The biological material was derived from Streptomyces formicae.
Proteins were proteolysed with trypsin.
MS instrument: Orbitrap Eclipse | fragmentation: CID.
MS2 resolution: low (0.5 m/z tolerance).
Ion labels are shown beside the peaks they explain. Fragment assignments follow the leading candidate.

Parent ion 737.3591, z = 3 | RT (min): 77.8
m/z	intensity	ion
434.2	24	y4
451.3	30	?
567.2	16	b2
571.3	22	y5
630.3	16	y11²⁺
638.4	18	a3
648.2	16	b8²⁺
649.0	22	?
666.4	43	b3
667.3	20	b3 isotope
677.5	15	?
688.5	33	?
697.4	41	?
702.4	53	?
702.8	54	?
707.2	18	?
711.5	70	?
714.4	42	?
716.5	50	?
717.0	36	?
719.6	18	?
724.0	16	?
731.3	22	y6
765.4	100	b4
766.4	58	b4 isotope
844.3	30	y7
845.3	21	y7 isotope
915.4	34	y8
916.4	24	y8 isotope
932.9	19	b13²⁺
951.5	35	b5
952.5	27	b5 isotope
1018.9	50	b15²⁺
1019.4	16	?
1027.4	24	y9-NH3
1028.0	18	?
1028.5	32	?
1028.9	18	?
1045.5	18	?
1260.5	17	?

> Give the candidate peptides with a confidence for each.
* (tmtpro)-FDVVWSQEALC(cam)HSGDR | very strong, 99%